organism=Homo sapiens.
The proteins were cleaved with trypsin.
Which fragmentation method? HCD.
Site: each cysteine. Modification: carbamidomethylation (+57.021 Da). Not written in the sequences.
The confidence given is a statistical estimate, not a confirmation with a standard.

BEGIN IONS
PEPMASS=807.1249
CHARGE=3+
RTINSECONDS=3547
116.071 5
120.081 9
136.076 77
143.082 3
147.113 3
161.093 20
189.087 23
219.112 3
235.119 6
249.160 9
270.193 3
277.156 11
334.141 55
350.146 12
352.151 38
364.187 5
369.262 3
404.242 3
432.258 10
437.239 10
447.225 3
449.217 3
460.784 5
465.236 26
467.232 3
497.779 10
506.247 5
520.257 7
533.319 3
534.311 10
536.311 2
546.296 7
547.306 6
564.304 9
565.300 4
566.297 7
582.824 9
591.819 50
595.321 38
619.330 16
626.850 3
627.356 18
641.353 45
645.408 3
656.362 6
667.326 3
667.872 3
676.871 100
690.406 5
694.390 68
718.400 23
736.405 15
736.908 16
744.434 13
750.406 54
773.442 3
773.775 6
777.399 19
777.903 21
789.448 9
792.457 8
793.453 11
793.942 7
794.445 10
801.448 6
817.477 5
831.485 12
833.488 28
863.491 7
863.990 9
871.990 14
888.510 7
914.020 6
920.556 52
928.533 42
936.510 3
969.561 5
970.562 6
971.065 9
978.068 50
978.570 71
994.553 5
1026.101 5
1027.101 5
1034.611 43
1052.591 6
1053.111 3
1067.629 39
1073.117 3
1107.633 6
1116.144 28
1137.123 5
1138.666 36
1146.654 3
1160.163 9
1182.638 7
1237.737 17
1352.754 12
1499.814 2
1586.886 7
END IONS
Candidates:
* TSYLVLRPHDVAFLLVYREK - 99%
Calculated mass: 2418.3424 Da | Mass error: +4.3 ppm | Intensity explained: 81% | Bond coverage: 16 of 19 | Measured neutral mass: 2418.353 Da | Residues the ladder does not order: P8-D10, R18-E19
Fragment assignments:
  147.113 y1
  432.258 y3
  595.321 y4
  694.390 y5
  404.242 y6(2+)
  920.556 y7
  460.784 y7(2+)
  1067.629 y8
  1138.666 y9
  1237.737 y10
  1586.886 y13
  793.942 y13(2+)
  871.990 y14(2+)
  928.533 y15(2+)
  978.068 y16(2+)
  1034.611 y17(2+)
  1116.144 y18(2+)
  744.434 y18(3+)
  773.442 y19(3+)
  189.087 b2
  352.151 b3
  465.236 b4
  564.304 b5
  833.488 b7
  1182.638 b10
  591.819 b10(2+)
  641.353 b11(2+)
  676.871 b12(2+)
  1499.814 b13
  750.406 b13(2+)
  863.491 b15(2+)
  994.553 b17(2+)
  1137.123 b19(2+)
  736.405 y12-H2O(2+)
  736.908 y12-NH3(2+)
  969.561 y16-NH3(2+)
  1026.101 y17-NH3(2+)
  1107.633 y18-NH3(2+)
  334.141 b3-H2O
  447.225 b4-H2O
  546.296 b5-H2O
  667.872 b12-H2O(2+)
  161.093 a2
  437.239 a4
  536.311 a5
  801.448 prec-NH3(3+)
  219.112 internal AF
  235.119 internal PH
  249.160 internal YL-CO
  270.193 internal LR
  277.156 internal YL
  350.146 internal PHD
  364.187 internal SYL
  369.262 internal VLR
  449.217 internal YRE
  506.247 internal RPHD
  667.326 internal PHDVAF
  120.081 F immonium
  136.076 Y immonium
  773.775 y19(3+) iso1
  794.445 y13(2+) iso1
  863.990 b15(2+) iso1
  978.570 y16(2+) iso1